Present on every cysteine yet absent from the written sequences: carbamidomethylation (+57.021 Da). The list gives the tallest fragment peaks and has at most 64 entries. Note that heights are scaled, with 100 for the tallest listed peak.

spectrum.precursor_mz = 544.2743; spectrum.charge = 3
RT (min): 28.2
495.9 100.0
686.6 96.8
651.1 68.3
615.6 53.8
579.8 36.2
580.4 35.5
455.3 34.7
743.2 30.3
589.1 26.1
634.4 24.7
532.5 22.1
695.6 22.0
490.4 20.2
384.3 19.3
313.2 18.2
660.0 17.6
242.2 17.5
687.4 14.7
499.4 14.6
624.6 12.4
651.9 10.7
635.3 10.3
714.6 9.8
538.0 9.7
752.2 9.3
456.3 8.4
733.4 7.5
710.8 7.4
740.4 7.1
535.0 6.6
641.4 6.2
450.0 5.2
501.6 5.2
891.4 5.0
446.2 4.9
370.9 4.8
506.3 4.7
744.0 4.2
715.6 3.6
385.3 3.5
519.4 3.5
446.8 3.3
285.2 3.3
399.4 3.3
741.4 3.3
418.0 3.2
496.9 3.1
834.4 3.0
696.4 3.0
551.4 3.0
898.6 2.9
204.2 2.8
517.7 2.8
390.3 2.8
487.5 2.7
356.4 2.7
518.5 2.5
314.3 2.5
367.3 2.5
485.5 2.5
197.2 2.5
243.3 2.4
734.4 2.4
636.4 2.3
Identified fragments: y2 +GK = 204.2; y3 +W = 390.3; y4 +E = 519.4; y5 +D = 634.4; y6 +V = 733.4; y7 +T = 834.4; y8 +G = 891.4; y8++ = 446.2; y9++ +V = 495.9; y11++ +GE = 589.1; y12++ +A = 624.6; y13++ +A = 660.0; y14++ +A = 695.6; y15++ +I = 752.2; b3 +GAI = 242.2; b4 +A = 313.2; b5 +A = 384.3; b6 +A = 455.3; b8 +GE = 641.4; b9 +V = 740.4; b11 +GT = 898.6; b12++ +V = 499.4; b15++ +DEW = 714.6; b16++ +G = 743.2; y11-H2O++ = 579.8; y13-H2O++ = 651.1; y14-H2O++ = 686.6; b12-H2O++ = 490.4; a4 = 285.2; b5 M+1 = 385.3; b6 M+1 = 456.3; y5 M+1 = 635.3; y6 M+1 = 734.4; b9 M+1 = 741.4
Sequence: GAIAAAGEVGTVDEWGK
Posterior probability: 99%
Monoisotopic mass: 1629.7999 Da; Precursor mass error: +0.7 ppm; Backbone bonds with an ion: 14 of 16; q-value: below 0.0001; Order taken from the database: G1-A2, G7-E8

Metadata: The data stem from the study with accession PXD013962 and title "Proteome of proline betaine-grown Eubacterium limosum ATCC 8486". Sample: Eubacterium limosum. The study asks which enzymes let the human gut acetogen Eubacterium limosum demethylate proline betaine to N-methyl proline. Cells grown on defined medium with proline betaine were profiled by proteomics, and the proteomes were compared with lactate-grown cells to find the proline betaine:tetrahydrofolate methyltransferase system. Digestion: trypsin. Instrument of acquisition: Orbitrap Fusion. The fragment scans are low resolution (about ±0.5 m/z).